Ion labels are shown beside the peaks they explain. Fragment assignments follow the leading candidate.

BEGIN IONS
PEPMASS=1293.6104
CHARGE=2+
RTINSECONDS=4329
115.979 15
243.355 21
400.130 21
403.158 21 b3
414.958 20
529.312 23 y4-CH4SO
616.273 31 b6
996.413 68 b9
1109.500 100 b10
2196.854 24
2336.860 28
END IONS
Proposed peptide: [Gln->pyro-Glu]-QYQAAAHQDIPAMQQLSEWLM[Oxidation]K - speculative or [Gln->pyro-Glu]-QYQAAAHQDIPAM[Oxidation]QQLSEWLMK - speculative
Precursor neutral mass: 2585.206 Da

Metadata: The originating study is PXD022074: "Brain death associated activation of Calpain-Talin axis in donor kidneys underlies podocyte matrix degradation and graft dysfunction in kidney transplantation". The material is from Homo sapiens. Experimental condition: run type: fraction series; material: kidney cortex biopsy, pooled; fraction: gel slice 09. Peptides were produced with trypsin as the protease. Instrument for these spectra: Q Exactive HF.